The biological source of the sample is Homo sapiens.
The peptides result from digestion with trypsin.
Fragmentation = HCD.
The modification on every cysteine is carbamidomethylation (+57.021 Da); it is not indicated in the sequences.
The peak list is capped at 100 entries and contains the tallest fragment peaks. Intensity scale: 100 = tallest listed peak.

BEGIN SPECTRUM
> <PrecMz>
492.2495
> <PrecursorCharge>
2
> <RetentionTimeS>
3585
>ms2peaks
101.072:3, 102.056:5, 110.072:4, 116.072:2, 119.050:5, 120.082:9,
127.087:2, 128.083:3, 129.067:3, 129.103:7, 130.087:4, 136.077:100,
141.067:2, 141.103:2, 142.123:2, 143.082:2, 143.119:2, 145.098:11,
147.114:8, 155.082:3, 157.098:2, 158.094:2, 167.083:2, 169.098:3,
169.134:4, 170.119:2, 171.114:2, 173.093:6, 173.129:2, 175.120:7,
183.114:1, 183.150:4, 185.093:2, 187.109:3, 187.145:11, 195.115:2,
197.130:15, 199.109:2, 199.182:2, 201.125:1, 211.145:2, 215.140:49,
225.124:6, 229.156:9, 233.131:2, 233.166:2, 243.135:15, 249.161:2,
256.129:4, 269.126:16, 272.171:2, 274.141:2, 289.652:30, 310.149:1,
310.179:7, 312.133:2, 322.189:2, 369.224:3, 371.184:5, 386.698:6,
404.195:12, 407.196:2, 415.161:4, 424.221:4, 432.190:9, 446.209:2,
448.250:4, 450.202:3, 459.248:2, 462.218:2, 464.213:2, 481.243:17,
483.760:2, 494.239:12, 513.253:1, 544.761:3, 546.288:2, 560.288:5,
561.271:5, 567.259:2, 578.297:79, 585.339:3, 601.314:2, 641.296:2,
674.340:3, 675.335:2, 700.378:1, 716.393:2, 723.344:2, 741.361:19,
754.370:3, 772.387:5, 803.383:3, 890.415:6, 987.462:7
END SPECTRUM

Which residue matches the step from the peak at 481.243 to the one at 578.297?
The two peaks differ by 97.054; this matches proline (P), residue mass 97.053.

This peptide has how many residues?
Number of residues: 8.

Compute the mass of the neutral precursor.
982.484 Da = 2 × (m/z − 1.00728).

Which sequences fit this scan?
ELYPGNYK (confident, 99%)

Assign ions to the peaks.
147.114  y1+
310.179  y2+
424.221  y3+
481.243  y4+
578.297  y5+
289.652  y5++
741.361  y6+
371.184  y6++
243.135  b2+
129.103  y1-H2O+
130.087  y1-NH3+
407.196  y3-NH3+
464.213  y4-NH3+
561.271  y5-NH3+
225.124  b2-H2O+
102.056  a1+
215.140  a2+
127.087  PG-CO internal
155.082  PG internal
269.126  PGN internal
432.190  YPGN internal
136.077  imm Y

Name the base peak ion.
m/z 136.077, ion imm Y, the immonium ion of tyrosine.